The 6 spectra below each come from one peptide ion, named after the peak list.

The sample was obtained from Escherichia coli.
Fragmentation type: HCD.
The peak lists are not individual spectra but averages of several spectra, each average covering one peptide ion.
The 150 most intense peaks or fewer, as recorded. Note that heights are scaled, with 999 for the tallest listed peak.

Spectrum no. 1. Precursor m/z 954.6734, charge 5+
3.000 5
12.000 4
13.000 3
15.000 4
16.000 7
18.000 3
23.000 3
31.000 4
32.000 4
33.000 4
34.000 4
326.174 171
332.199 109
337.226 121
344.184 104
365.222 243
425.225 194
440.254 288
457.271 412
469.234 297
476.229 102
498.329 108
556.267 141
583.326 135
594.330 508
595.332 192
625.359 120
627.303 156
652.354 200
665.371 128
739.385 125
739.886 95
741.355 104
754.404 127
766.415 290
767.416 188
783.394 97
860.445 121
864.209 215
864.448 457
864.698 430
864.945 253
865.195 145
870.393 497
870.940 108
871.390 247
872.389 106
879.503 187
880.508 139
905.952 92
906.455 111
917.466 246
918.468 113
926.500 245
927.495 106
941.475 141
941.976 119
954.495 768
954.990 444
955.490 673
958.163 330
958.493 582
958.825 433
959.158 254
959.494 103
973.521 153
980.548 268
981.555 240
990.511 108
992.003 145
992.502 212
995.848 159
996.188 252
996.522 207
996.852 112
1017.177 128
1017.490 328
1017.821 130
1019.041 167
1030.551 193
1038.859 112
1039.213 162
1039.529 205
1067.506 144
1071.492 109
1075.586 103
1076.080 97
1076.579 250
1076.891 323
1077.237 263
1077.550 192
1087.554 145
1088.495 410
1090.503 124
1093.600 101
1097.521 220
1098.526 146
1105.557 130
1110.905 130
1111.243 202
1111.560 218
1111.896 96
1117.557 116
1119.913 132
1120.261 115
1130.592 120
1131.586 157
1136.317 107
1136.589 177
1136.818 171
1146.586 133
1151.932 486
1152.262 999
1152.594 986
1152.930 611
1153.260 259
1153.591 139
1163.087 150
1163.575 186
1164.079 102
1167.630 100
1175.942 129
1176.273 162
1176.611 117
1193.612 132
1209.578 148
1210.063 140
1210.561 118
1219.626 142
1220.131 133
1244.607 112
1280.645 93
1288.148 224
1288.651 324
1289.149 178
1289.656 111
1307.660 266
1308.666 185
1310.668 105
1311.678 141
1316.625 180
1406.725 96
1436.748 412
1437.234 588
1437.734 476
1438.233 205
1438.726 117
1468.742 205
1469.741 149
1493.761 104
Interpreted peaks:
625.359: y5
754.404: y6
917.466: y7
1030.551: y8
344.184: y8+++
1193.612: y9
1307.660: y10
1406.725: y11
739.385: y12++
905.952: y15++
941.475: y16++
992.003: y17++
1105.557: y19++
1163.087: y20++
1219.626: y21++
1288.148: y22++
1436.748: y25++
958.163: y25+++
995.848: y26+++
1038.859: y27+++
1076.579: y28+++
1151.932: y30+++
652.354: b6
783.394: b7
1316.625: b12
1280.645: b23++
1039.529: y18-H2O++
425.225: internal PPMV
469.234: internal PELE
556.267: internal PPMVM
627.303: internal PPMVMA
739.886: y12++ isotope
906.455: y15++ isotope
918.468: y7 isotope
941.976: y16++ isotope
958.493: y25+++ isotope
958.825: y25+++ 2nd isotope
959.158: y25+++ 3rd isotope
992.502: y17++ isotope
996.188: y26+++ isotope
996.522: y26+++ 2nd isotope
996.852: y26+++ 3rd isotope
1152.262: y30+++ isotope
1152.594: y30+++ 2nd isotope
1152.930: y30+++ 3rd isotope
1163.575: y20++ isotope
1164.079: y20++ 2nd isotope
1220.131: y21++ isotope
1288.651: y22++ isotope
1289.149: y22++ 2nd isotope
1289.656: y22++ 3rd isotope
1308.666: y10 isotope
1437.234: y25++ isotope
1437.734: y25++ 2nd isotope
1438.233: y25++ 3rd isotope
Putative IDs:
1. NLPPMVMAN[Deamidated]EFAPELELPTVHIDNLTAAFDAVNYLYEQGHKR | good, 90%
Chemical formula: C215H326N54O65S2
Protein match: HTH-type transcriptional repressor CytR (cytR, P0ACN7)
Order taken from the database: N1-V6, A8-A12, P13-E14, P18-V20, N24-L25, A28-D30, Q38-R42

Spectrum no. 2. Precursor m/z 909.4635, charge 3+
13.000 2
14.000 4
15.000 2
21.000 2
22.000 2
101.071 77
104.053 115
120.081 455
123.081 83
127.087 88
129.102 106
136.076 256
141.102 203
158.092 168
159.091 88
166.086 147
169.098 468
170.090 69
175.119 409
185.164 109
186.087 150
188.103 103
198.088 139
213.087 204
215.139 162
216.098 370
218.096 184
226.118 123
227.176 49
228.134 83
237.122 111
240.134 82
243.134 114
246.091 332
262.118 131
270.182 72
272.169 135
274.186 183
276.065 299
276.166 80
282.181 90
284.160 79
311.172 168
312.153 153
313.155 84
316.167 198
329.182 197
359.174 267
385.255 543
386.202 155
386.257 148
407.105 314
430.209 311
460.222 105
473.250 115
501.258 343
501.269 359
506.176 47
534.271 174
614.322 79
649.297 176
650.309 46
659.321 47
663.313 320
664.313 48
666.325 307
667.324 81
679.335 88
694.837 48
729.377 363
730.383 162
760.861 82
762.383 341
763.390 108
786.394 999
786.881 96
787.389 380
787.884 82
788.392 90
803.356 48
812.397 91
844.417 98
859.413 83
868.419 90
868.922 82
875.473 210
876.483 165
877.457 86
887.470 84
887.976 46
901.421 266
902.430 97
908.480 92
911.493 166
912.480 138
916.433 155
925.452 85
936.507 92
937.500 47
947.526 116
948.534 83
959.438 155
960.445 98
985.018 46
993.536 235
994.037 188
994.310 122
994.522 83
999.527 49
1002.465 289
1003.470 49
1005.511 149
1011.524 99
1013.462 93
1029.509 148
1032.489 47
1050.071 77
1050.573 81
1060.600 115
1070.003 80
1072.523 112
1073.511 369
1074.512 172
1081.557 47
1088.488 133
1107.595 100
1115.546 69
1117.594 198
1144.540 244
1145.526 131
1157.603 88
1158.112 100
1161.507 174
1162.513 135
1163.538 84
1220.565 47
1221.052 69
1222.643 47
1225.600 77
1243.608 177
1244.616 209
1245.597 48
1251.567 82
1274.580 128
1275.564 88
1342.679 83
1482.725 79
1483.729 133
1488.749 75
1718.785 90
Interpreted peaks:
166.086: y1
237.122: y2
666.325: y6
216.098: b2
329.182: b3
386.202: b4
911.493: b9
1225.600: b12
786.881: b15++
868.419: b16++
649.297: y6-NH3
762.383: y7-NH3
198.088: b2-H2O
311.172: b3-H2O
312.153: b3-NH3
859.413: b16-H2O++
916.433: b17-NH3++
188.103: a2
270.182: internal IGV
282.181: internal IPA
316.167: internal PAF
430.209: internal PAFN
120.081: F immonium
136.076: Y immonium
650.309: y6-NH3 isotope
667.324: y6 isotope
763.390: y7-NH3 isotope
868.922: b16++ isotope
Putative IDs:
1. NTIGVGVNRPGC[Carbamidomethyl]FAEYLVIPAFNAF | good, 90%
Chemical formula: C126H188N32O34S
Protein match: L-threonine 3-dehydrogenase (tdh, P07913)
Order taken from the database: N1-T2, V5-R9, P10-C12, F13-E15, L17-I19, P20-N23

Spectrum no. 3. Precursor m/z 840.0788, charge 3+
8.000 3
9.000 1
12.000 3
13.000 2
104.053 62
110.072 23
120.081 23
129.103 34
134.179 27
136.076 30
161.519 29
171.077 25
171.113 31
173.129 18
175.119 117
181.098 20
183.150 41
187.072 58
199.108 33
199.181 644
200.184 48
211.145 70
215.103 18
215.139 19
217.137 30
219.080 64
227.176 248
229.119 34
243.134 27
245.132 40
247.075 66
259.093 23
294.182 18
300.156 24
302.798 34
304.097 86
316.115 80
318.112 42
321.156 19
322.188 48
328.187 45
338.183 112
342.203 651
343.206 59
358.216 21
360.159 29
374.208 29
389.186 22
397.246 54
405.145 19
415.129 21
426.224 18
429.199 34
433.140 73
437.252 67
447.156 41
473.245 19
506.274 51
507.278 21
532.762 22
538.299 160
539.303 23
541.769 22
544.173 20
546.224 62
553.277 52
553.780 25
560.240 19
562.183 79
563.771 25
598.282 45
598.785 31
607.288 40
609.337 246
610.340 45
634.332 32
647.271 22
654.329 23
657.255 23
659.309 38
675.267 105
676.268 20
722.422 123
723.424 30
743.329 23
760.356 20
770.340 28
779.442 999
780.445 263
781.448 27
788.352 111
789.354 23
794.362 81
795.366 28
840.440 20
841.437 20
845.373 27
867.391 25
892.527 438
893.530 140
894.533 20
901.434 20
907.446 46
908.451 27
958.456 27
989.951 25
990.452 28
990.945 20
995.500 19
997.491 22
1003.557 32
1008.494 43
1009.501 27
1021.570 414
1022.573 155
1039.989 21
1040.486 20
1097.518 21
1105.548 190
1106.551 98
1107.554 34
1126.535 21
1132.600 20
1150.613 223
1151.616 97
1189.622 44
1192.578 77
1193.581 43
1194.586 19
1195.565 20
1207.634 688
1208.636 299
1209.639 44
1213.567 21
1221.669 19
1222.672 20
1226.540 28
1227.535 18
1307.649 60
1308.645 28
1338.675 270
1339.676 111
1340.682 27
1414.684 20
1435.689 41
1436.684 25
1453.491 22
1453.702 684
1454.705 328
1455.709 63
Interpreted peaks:
175.119: y1
506.274: y4
634.332: y5
794.362: y6
907.446: y7
1008.494: y8
1105.548: y9
553.277: y9++
1192.578: y10
997.491: b9
1126.535: b10
563.771: b10++
1213.567: b11
607.288: b11++
1195.565: b11-H2O
598.282: b11-H2O++
104.053: M immonium
110.072: H immonium
120.081: F immonium
507.278: y4 isotope
553.780: y9++ isotope
598.785: b11-H2O++ isotope
795.366: y6 isotope
908.451: y7 isotope
1009.501: y8 isotope
1106.551: y9 isotope
1107.554: y9 2nd isotope
1193.581: y10 isotope
1194.586: y10 2nd isotope
Putative IDs:
1. MPINGFHSLESLSPTLC[Carbamidomethyl]QPFSR | good, 90%
Chemical formula: C111H172N30O33S2
Order taken from the database: M1-L9, P19-S21

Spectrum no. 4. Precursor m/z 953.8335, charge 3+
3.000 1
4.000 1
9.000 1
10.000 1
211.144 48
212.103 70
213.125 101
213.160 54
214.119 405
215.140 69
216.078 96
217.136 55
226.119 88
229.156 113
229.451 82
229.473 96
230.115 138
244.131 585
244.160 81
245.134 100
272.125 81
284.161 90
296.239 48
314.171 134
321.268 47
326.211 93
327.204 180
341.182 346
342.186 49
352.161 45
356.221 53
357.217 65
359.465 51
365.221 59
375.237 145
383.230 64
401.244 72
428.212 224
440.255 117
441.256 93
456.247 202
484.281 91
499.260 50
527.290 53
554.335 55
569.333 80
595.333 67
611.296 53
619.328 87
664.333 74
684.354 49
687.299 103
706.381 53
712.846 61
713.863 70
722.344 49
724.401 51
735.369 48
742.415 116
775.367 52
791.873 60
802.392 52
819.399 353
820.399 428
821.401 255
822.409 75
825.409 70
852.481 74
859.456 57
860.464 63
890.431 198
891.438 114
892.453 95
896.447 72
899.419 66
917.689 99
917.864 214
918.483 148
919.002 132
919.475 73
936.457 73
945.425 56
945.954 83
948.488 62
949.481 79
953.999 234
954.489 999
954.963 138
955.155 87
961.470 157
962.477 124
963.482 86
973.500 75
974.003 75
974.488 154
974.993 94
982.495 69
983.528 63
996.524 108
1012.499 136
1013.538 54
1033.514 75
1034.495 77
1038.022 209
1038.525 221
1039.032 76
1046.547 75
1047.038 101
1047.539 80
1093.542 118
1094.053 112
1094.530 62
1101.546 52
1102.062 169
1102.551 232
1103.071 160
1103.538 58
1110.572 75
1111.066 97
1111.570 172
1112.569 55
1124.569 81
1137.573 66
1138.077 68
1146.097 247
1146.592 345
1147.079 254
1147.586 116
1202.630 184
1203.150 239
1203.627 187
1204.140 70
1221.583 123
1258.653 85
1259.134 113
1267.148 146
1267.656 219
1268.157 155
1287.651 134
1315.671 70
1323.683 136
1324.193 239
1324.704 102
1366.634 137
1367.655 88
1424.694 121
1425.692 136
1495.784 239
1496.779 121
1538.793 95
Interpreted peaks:
375.237: y3
859.456: y7
996.524: y8
1124.569: y9
1287.651: y10
1424.694: y11
712.846: y11++
918.483: y15++
982.495: y16++
1046.547: y17++
1110.572: y18++
1146.097: y19++
1202.630: y20++
1267.148: y21++
1323.683: y22++
214.119: b2
327.204: b3
456.247: b4
569.333: b5
357.217: y3-H2O
973.500: y16-H2O++
1038.022: y17-NH3++
1101.546: y18-H2O++
1102.062: y18-NH3++
1137.573: y19-NH3++
1258.653: y21-NH3++
314.171: internal ELA
356.221: internal LEL
860.464: y7 isotope
974.003: y16-H2O++ isotope
1038.525: y17-NH3++ isotope
1039.032: y17-NH3++ 2nd isotope
1047.038: y17++ isotope
1047.539: y17++ 2nd isotope
1102.551: y18-NH3++ isotope
1111.066: y18++ isotope
1111.570: y18++ 2nd isotope
1138.077: y19-NH3++ isotope
1146.592: y19++ isotope
1147.079: y19++ 2nd isotope
1147.586: y19++ 3rd isotope
1203.150: y20++ isotope
1259.134: y21-NH3++ isotope
1267.656: y21++ isotope
1268.157: y21++ 2nd isotope
1324.193: y22++ isotope
1324.704: y22++ 2nd isotope
1425.692: y11 isotope
Putative IDs:
1. NVLELAQQQGLQIHYQHQLQDLSR | firm, 99%
Chemical formula: C124H199N39O39
Order taken from the database: N1-V2, G10-I13, Q18-D21, L22-R24

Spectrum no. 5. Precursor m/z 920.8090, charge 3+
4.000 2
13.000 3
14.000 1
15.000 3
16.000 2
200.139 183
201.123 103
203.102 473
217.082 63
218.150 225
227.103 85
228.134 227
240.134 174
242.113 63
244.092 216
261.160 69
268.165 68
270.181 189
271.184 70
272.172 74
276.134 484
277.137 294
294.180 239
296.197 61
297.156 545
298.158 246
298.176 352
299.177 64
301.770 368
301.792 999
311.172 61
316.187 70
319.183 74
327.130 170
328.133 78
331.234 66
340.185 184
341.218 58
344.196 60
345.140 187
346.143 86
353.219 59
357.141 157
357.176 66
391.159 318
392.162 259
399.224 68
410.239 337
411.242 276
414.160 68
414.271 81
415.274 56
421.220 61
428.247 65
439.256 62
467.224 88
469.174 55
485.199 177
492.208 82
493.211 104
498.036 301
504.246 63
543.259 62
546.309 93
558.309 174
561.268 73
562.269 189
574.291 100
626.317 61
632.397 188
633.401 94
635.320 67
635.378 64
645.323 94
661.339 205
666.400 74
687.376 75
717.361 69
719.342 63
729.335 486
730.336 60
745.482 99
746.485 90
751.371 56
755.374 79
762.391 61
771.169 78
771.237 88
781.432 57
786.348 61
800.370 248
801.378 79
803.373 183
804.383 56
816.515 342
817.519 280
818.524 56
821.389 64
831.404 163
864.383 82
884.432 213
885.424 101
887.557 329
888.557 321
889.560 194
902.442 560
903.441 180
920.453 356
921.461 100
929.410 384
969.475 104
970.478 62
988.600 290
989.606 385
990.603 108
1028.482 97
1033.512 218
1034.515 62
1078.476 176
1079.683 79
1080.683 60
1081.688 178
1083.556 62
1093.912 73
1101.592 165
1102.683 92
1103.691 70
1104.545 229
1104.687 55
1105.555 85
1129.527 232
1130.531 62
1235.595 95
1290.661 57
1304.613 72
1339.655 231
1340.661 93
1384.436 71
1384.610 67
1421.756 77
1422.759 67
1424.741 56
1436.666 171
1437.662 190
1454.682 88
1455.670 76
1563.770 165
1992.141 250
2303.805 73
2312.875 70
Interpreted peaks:
272.172: y2
729.335: y6
800.370: y7
929.410: y8
1028.482: y9
1129.527: y10
1339.655: y12
227.103: b2
340.185: b3
439.256: b4
635.378: b6
1421.756: b14
661.339: y12-H2O++
1104.545: y21-NH3++
1290.661: b13-H2O
730.336: y6 isotope
801.378: y7 isotope
1130.531: y10 isotope
1340.661: y12 isotope
1422.759: b14 isotope
Putative IDs:
1. PEIVPVGATIDDTLPITVEAPEAC[Carbamidomethyl]PR | good, 90%
Chemical formula: C121H198N30O41S
Protein match: Phenylalanine--tRNA ligase beta subunit (pheT, P07395)
Order taken from the database: P1-E2, P5-V6, G7-L14, P15-I16, P21-C24, P25-R26

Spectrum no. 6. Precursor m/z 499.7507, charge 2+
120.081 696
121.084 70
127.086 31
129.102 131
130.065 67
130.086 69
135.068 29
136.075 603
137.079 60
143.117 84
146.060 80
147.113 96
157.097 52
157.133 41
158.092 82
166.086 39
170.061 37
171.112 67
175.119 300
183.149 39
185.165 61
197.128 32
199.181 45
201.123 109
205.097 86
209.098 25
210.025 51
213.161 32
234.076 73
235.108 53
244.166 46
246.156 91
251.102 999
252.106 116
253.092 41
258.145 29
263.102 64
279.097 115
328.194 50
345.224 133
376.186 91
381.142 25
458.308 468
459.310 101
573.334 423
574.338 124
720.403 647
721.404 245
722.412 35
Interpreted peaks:
175.119: y1
246.156: y2
345.224: y3
458.308: y4
573.334: y5
720.403: y6
279.097: b2
158.092: y1-NH3
328.194: y3-NH3
251.102: a2
143.117: internal VA-CO
171.112: internal VA
185.165: internal LV-CO
213.161: internal LV
235.108: internal FD-CO
263.102: internal FD
376.186: internal FDL
120.081: F immonium
136.075: Y immonium
121.084: F immonium isotope
137.079: Y immonium isotope
252.106: a2 isotope
459.310: y4 isotope
574.338: y5 isotope
721.404: y6 isotope
722.412: y6 2nd isotope
Putative IDs:
1. N[Deamidated]YFDLVAR | firm, 99%
Chemical formula: C46H67N11O14
Protein match: FMN-dependent NADH:quinone oxidoreductase (azoR, P41407)
Order taken from the database: N1-Y2